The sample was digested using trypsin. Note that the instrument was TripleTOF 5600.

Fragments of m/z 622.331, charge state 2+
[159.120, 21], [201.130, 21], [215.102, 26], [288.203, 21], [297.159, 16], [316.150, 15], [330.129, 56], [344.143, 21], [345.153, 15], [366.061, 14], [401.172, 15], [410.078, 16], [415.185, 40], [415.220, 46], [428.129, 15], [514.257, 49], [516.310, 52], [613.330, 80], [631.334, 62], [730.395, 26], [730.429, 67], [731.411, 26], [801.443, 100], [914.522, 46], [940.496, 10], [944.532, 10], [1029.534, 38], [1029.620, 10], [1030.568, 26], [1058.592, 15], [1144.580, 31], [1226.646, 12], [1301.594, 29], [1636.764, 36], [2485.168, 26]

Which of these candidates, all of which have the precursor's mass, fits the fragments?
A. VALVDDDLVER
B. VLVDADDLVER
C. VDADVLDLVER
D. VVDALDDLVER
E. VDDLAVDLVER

Option: E; peptide: VDDLAVDLVER. Per candidate, the matched b and y ions number 5 for A, 5 for B, 7 for C, 5 for D and 11 for E.

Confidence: near certain, 99%
Identified fragments: y(7) at 801.443; b(6) at 613.330; y(5) at 631.334; b(3) at 330.129; y(4) at 516.310; b(5) at 514.257; y(8) at 914.522; y(10) at 1144.580; b(2) at 215.102; y(6) at 730.395; int DDL at 344.143; b(9) at 940.496